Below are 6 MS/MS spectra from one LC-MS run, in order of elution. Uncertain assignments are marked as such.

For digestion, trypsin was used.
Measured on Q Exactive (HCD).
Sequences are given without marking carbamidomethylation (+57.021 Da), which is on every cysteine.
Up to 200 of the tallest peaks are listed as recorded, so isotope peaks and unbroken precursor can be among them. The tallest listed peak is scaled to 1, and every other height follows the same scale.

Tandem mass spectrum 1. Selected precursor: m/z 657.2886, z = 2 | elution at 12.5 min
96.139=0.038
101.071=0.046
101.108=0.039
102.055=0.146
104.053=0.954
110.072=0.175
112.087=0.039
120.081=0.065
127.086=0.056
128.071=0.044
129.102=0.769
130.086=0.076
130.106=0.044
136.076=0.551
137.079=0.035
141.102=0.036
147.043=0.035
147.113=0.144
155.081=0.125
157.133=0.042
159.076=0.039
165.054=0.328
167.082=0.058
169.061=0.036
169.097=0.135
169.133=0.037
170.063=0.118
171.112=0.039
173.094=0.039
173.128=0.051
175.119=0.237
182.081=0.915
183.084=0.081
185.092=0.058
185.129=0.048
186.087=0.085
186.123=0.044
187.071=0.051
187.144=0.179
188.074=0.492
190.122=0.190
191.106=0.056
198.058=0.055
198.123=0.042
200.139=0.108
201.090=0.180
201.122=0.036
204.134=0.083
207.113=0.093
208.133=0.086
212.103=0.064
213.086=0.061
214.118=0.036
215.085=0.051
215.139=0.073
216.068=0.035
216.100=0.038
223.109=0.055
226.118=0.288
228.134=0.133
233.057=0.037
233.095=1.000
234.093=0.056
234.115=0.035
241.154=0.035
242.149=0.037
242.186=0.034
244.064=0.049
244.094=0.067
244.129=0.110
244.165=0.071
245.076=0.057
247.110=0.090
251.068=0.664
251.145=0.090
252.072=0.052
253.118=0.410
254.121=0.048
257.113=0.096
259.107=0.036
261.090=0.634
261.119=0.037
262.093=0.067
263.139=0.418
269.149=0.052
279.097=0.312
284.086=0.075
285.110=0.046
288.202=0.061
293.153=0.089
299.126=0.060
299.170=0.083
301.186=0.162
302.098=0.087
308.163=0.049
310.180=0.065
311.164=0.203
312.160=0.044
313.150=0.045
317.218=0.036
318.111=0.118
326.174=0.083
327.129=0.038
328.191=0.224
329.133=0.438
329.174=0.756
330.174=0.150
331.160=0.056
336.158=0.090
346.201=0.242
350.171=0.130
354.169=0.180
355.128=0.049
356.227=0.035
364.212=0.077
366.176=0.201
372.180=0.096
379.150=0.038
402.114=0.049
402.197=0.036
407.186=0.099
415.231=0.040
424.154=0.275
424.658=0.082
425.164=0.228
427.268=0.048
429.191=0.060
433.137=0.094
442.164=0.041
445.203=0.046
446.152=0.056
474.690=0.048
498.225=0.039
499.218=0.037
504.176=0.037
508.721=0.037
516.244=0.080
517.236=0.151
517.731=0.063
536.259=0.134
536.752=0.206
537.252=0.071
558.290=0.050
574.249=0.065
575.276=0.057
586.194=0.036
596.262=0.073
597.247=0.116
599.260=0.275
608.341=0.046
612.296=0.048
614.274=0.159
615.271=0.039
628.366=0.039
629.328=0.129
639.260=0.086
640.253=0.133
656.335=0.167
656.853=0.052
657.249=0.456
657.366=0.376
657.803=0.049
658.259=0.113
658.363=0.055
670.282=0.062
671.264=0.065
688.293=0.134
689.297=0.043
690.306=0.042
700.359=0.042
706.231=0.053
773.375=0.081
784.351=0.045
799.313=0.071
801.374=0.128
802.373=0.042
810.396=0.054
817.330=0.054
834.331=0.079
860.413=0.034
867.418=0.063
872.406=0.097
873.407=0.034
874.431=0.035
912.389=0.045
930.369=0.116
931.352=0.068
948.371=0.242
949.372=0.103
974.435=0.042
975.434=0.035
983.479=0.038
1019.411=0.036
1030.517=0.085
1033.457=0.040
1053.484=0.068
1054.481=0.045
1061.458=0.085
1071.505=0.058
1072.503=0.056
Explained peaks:
  182.081 y1 +Y
  253.118 y2 +A
  608.341 y5 +KNI
  810.396 y7 +SD
  1053.484 y10 +GDA
  261.090 b2 +ME
  318.111 b3 +G
  433.137 b4 +D
  504.176 b5 +A
  706.231 b7 +SD
  834.331 b8 +K
  948.371 b9 +N
  474.690 b9++
  1061.458 b10 +I
  930.369 b9-H2O
  931.352 b9-NH3
  233.095 a2
  1033.457 a10
  244.094 internal-GDA
  284.086 internal-EGD-H2O
  299.170 internal-NIA
  302.098 internal-EGD
  313.150 internal-SDK-H2O
  331.160 internal-SDK
  356.227 internal-KNI
  402.197 internal-ASDK
  427.268 internal-KNIA
  445.203 internal-SDKN
  101.108 imm K
  102.055 imm E
  104.053 imm M
  136.076 imm Y
  137.079 imm Y M+1
  183.084 y1 M+1
  254.121 y2 M+1
  262.093 b2 M+1
  949.372 b9 M+1
  1054.481 y10 M+1
Best match: MEGDASDKNIAY
Assignment confidence: 0.99
Lower-ranked matches: none
Formula: C54H84N14O22S | Matched intensity: 28% | Bonds covered: 9 of 11 | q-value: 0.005 | Measured neutral mass: 1312.563 Da | Order not shown by the fragments: M1-E2, S6-D7

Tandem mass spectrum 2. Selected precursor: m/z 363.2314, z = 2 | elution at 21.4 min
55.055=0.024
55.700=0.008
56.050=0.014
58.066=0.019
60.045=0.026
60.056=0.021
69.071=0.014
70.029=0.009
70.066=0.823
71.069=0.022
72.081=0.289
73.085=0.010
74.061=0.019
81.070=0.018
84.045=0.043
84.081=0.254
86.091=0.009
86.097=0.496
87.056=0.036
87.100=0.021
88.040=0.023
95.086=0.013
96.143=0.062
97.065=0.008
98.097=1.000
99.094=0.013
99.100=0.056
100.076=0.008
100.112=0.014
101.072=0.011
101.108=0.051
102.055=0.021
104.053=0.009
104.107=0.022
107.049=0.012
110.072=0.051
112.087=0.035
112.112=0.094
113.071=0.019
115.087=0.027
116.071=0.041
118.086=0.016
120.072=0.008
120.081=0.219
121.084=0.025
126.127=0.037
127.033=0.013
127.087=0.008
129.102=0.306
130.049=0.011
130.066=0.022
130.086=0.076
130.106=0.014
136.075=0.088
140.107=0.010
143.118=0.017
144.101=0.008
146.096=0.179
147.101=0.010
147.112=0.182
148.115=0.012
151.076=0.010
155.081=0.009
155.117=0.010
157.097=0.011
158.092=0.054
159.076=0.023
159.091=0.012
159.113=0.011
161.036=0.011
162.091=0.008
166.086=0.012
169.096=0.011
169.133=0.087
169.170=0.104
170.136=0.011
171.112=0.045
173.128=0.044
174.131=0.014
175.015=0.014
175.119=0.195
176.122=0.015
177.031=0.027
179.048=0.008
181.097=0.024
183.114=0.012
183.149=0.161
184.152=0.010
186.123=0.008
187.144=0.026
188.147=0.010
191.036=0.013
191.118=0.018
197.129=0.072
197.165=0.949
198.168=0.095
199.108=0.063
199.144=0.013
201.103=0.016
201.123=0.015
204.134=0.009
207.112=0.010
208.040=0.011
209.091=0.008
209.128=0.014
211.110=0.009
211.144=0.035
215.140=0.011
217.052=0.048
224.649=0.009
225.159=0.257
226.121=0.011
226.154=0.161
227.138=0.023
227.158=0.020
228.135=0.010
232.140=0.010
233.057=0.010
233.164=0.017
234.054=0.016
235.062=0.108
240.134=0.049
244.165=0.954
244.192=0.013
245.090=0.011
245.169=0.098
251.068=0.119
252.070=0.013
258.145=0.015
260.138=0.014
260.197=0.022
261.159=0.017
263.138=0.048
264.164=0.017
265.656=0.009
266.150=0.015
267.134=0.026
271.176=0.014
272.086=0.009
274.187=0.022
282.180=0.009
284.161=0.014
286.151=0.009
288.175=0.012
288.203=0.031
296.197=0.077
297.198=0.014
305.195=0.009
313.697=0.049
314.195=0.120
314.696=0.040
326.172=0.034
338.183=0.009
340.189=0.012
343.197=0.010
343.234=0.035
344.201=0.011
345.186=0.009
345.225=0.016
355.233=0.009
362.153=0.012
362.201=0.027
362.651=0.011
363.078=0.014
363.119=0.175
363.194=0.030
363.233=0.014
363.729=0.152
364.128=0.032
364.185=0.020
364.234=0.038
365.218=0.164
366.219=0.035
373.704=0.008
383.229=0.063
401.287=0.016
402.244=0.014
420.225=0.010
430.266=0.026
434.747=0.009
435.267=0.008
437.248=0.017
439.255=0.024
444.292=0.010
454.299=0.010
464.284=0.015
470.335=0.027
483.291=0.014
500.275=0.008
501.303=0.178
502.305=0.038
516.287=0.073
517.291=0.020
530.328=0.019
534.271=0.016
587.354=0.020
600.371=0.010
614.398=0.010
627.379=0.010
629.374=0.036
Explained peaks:
  147.112 y1 +K
  244.165 y2 +P
  343.234 y3 +V
  430.266 y4 +S
  501.303 y5 +A
  600.371 y6 +V
  225.159 b2 +(+26)-VV
  296.197 b3 +A
  383.229 b4 +S
  129.102 y1-H2O
  130.086 y1-NH3
  226.154 y2-H2O
  227.138 y2-NH3
  483.291 y5-H2O
  365.218 b4-H2O
  464.284 b5-H2O
  98.097 a1
  197.165 a2
  355.233 a4
  363.233 parent++
  143.118 internal-VA-CO
  159.076 internal-AS
  169.133 internal-VP-CO
  171.112 internal-VA
  197.129 internal-VP
  240.134 internal-VAS-H2O
  258.145 internal-VAS
  266.150 internal-SVP-H2O
  284.161 internal-SVP
  60.045 imm S
  70.066 imm P
  72.081 imm V
  84.081 imm K-NH3
  101.108 imm K
  71.069 imm P M+1
  73.085 imm V M+1
  99.100 a1 M+1
  148.115 y1 M+1
  170.136 internal-VP-CO M+1
  198.168 a2 M+1
  227.158 y2-H2O M+1
  245.169 y2 M+1
  297.198 b3 M+1
  366.219 b4-H2O M+1
  502.305 y5 M+1
Best match: (+26)-VVASVPK
Assignment confidence: 0.85
Lower-ranked matches: none
Matched intensity: 58% | Bonds covered: 6 of 6 | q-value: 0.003 | Measured neutral mass: 724.448 Da | Order not shown by the fragments: none

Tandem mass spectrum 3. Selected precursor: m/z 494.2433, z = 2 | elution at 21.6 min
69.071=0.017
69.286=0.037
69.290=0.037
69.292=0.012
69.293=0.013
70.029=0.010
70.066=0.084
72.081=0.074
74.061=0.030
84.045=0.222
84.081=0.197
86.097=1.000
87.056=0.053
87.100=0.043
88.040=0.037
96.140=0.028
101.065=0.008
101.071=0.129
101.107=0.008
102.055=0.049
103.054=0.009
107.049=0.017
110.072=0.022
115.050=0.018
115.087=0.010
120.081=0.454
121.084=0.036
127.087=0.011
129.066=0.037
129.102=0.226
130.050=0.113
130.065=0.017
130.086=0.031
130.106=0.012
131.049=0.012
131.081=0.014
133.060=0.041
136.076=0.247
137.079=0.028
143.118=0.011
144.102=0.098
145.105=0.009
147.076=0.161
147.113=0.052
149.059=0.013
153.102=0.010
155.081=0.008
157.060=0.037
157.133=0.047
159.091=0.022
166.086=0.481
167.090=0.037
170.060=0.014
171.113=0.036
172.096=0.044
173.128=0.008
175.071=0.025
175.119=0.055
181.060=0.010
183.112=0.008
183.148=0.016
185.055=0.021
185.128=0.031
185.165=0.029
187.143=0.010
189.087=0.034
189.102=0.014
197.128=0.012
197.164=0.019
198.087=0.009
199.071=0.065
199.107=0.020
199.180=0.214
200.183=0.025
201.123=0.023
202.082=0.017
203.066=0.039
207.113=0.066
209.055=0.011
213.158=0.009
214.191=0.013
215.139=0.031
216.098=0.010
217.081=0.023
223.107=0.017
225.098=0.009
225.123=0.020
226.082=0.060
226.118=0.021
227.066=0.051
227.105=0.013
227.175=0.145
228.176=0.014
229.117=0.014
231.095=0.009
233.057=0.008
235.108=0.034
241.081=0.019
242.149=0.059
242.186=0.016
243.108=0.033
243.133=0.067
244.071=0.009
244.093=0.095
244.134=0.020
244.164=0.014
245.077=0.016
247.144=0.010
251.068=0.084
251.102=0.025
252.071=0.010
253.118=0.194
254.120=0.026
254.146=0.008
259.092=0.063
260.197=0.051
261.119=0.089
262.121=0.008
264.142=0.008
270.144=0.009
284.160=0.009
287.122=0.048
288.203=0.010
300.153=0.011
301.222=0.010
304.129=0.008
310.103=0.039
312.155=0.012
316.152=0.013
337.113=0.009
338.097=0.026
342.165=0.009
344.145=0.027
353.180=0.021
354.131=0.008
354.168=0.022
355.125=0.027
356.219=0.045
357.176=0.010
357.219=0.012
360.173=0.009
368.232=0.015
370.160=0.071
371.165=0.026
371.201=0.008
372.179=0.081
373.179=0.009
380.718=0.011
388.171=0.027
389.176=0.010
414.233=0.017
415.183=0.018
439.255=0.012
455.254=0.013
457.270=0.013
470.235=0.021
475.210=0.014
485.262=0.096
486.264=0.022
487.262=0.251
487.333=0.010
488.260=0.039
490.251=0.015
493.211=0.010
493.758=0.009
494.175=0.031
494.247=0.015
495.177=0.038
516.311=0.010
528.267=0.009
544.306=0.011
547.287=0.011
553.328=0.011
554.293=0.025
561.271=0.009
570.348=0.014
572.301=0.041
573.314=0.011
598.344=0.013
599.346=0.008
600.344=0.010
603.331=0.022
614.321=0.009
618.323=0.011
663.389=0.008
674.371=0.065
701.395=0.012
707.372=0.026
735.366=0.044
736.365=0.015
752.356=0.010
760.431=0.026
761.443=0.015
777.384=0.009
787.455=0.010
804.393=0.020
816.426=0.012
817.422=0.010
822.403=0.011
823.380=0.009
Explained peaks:
  166.086 y1 +F
  253.118 y2 +S
  242.186 b2 +KL
  414.233 b4 +GD
  572.301 b6 +AS
  735.366 b7 +Y
  822.403 b8 +S
  235.108 y2-H2O
  199.107 b4-NH3++
  554.293 b6-H2O
  804.393 b8-H2O
  101.107 a1
  214.191 a2
  544.306 a6
  707.372 a7
  244.093 internal-GDA
  357.176 internal-LGDA
  84.081 imm K-NH3
  86.097 imm L/I
  88.040 imm D
  120.081 imm F
  136.076 imm Y
  87.100 imm L/I M+1
  121.084 imm F M+1
  137.079 imm Y M+1
  167.090 y1 M+1
  254.120 y2 M+1
  736.365 b7 M+1
Best match: KLGDASYSF
Assignment confidence: 0.99
Lower-ranked matches: none
Formula: C45H66N10O15 | Matched intensity: 37% | Bonds covered: 5 of 8 | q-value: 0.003 | Measured neutral mass: 986.472 Da | Order not shown by the fragments: K1-L2, G3-D4, A5-S6

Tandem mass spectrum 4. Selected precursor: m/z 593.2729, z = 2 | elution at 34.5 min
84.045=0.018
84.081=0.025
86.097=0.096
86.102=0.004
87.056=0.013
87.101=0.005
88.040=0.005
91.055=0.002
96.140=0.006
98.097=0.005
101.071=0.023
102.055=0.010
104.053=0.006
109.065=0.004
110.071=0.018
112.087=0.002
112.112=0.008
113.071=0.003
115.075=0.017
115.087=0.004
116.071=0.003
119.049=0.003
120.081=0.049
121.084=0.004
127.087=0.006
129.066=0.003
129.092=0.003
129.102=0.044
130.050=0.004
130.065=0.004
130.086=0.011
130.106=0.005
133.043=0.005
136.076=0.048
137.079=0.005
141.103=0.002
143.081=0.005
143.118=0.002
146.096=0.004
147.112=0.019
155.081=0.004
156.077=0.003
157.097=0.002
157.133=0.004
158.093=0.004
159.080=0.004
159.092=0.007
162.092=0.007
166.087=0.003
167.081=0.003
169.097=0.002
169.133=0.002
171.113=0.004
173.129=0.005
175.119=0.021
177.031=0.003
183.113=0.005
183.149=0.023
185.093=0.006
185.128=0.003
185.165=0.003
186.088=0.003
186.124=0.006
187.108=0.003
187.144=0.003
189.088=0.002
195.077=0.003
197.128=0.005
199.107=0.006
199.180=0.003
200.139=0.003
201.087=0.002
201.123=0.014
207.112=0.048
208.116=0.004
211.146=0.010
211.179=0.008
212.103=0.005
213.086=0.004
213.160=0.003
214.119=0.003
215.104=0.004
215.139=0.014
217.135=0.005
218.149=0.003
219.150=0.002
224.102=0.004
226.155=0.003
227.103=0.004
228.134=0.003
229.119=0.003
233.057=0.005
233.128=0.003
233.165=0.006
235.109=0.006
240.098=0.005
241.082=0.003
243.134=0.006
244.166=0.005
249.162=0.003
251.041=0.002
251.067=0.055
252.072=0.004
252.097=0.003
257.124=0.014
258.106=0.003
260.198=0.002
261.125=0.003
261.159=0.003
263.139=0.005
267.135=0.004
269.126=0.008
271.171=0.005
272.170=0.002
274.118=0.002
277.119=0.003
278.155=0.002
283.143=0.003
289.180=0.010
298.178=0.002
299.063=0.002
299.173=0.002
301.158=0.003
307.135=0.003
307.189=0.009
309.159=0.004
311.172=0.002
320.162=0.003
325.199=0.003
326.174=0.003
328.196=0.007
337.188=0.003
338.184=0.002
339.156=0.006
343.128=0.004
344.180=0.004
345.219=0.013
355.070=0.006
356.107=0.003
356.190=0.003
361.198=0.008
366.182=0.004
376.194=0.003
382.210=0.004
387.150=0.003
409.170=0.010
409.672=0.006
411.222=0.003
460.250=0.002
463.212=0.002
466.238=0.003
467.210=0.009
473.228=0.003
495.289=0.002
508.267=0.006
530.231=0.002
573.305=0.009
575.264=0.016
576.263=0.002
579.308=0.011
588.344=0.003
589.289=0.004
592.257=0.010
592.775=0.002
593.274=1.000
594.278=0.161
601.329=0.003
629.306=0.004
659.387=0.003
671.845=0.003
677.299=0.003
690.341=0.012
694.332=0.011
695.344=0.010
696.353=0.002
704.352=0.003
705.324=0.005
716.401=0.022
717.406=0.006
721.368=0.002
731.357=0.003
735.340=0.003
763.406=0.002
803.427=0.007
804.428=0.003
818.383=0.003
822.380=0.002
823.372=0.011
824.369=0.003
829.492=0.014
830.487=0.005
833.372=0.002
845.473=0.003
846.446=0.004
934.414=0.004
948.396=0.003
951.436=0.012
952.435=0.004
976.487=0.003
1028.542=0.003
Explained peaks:
  175.119 y1 +R
  361.198 y2 +W
  508.267 y3 +F
  579.308 y4 +A
  694.332 y5 +D
  823.372 y6 +E
  951.436 y7 +Q
  235.109 b2 +SF
  158.093 y1-NH3
  677.299 y5-NH3
  339.156 y5-NH3++
  934.414 y7-NH3
  467.210 y7-H2O++
  207.112 a2
  593.274 parent++
  84.045 imm E-H2O
  88.040 imm D
  101.071 imm Q
  102.055 imm E
  112.087 imm R-NH3
  120.081 imm F
  159.092 imm W
  121.084 imm F M+1
  208.116 a2 M+1
  824.369 y6 M+1
  952.435 y7 M+1
Best match: SFQEDAFWR
Assignment confidence: 0.95
Lower-ranked matches: none
Formula: C55H72N14O16 | Matched intensity: 51% | Bonds covered: 7 of 8 | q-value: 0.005 | Measured neutral mass: 1184.531 Da | Order not shown by the fragments: S1-F2

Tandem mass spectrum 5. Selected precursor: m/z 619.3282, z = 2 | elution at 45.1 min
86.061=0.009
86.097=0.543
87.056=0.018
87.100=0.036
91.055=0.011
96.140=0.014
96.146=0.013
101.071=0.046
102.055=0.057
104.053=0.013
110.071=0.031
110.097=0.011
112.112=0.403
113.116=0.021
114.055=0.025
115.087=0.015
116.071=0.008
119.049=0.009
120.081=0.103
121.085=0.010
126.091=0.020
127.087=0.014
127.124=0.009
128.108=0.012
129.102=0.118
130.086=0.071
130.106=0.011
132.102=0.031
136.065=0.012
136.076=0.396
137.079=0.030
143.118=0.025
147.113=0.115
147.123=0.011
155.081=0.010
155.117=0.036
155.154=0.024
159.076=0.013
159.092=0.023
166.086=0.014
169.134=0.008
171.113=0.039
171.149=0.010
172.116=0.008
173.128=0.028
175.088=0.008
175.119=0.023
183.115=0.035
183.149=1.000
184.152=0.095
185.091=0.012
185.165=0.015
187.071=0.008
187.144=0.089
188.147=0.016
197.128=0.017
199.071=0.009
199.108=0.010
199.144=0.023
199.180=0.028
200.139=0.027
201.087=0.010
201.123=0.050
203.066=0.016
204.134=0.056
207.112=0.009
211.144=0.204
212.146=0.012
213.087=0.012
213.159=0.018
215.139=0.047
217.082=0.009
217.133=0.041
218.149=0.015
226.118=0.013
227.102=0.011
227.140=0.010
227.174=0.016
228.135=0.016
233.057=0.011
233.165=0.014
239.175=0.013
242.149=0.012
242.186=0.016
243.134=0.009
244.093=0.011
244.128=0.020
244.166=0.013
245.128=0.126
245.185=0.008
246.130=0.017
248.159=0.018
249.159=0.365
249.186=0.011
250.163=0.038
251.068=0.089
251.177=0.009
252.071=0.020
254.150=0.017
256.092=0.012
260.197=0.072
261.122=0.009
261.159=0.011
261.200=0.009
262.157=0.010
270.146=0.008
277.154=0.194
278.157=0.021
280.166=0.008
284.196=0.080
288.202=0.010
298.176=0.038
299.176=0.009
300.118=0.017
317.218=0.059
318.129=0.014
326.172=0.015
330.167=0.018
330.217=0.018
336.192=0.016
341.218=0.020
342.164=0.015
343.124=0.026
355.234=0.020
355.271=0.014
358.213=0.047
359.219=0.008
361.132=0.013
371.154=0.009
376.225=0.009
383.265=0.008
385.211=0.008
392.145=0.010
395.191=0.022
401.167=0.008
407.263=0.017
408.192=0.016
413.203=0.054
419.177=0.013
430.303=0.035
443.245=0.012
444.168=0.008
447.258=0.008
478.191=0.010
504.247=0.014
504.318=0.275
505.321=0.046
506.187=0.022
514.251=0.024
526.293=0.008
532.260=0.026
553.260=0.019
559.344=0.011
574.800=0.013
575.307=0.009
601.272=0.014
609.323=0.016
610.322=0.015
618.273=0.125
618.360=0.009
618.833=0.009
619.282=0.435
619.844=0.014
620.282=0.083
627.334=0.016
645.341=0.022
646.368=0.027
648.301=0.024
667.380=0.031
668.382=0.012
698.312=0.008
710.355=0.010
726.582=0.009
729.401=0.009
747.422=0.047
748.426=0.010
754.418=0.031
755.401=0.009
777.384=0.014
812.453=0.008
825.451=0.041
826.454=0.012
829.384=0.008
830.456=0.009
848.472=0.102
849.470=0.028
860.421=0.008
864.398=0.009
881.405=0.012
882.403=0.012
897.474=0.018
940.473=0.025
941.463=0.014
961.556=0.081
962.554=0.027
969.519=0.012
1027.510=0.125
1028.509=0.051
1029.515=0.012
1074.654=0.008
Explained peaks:
  147.113 y1 +K
  260.197 y2 +I
  407.263 y3 +F
  504.318 y4 +P
  667.380 y5 +Y
  754.418 y6 +S
  825.451 y7 +A
  940.473 y8 +D
  1027.510 y9 +S
  211.144 b2 +(+26)-AL
  298.176 b3 +S
  413.203 b4 +D
  129.102 y1-H2O
  130.086 y1-NH3
  242.186 y2-H2O
  280.166 b3-H2O
  395.191 b4-H2O
  553.260 b6-H2O
  183.149 a2
  385.211 a4
  159.076 internal-AS
  173.128 internal-LS-CO
  187.071 internal-DA
  201.123 internal-LS
  203.066 internal-SD
  217.133 internal-PF-CO
  233.165 internal-FI-CO
  245.128 internal-PF
  261.122 internal-YP
  261.159 internal-FI
  358.213 internal-PFI
  361.132 internal-SDAS
  408.192 internal-YPF
  86.097 imm L/I
  120.081 imm F
  136.076 imm Y
  87.100 imm L/I M+1
  121.085 imm F M+1
  130.106 y1-H2O M+1
  137.079 imm Y M+1
  184.152 a2 M+1
  212.146 b2 M+1
  246.130 internal-PF M+1
  261.200 y2 M+1
  299.176 b3 M+1
  359.219 internal-PFI M+1
  505.321 y4 M+1
  668.382 y5 M+1
  826.454 y7 M+1
  1028.509 y9 M+1
  1029.515 y9 M+2
Best match: (+26)-ALSDASYPFIK
Assignment confidence: 0.85
Lower-ranked matches: none
Matched intensity: 48% | Bonds covered: 9 of 10 | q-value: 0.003 | Measured neutral mass: 1236.642 Da | Order not shown by the fragments: A1-L2

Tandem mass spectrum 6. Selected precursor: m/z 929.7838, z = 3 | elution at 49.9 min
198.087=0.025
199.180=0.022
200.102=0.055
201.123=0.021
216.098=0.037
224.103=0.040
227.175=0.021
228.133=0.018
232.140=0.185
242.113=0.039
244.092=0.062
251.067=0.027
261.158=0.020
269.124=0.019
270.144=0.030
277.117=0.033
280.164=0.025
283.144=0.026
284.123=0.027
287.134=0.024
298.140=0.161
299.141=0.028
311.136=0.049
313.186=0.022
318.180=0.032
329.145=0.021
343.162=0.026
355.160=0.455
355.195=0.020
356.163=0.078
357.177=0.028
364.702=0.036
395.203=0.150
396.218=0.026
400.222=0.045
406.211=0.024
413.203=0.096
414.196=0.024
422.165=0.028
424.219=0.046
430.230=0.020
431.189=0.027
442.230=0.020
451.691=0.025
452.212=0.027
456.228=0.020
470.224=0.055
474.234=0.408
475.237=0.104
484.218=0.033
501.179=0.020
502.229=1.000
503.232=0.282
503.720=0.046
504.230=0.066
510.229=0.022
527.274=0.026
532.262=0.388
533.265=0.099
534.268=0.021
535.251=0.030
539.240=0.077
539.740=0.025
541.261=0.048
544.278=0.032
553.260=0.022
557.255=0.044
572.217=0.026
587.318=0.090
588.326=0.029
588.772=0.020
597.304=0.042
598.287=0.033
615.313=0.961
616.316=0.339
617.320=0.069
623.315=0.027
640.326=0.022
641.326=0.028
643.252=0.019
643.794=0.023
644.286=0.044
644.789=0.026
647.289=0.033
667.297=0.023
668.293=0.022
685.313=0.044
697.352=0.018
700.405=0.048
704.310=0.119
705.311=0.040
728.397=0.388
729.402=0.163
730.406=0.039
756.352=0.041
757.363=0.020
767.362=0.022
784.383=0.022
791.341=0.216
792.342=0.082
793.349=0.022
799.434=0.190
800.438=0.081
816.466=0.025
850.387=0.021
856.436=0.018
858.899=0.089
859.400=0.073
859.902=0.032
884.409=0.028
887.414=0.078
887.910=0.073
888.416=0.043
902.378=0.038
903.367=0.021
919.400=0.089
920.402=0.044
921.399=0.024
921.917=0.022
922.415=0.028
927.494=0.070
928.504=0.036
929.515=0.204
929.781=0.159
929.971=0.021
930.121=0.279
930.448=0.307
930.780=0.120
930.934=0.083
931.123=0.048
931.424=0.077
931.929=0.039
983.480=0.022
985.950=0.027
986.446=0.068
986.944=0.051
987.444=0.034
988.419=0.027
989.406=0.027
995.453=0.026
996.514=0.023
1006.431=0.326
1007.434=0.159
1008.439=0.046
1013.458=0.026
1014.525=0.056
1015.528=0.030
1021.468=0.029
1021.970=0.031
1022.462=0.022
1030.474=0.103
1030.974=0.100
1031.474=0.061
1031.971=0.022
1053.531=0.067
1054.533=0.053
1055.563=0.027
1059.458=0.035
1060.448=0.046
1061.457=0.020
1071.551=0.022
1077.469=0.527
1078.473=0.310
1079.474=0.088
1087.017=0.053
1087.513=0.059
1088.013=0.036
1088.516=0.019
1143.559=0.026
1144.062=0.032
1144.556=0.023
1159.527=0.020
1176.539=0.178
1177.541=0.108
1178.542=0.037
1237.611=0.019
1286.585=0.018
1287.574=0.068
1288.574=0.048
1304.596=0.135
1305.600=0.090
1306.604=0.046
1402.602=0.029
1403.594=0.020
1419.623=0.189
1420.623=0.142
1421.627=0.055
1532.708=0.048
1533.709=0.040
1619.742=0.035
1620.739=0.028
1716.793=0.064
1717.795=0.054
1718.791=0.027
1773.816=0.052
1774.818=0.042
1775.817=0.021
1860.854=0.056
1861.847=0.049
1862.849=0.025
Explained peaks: -
Best match: unknown
Measured neutral mass: 2786.330 Da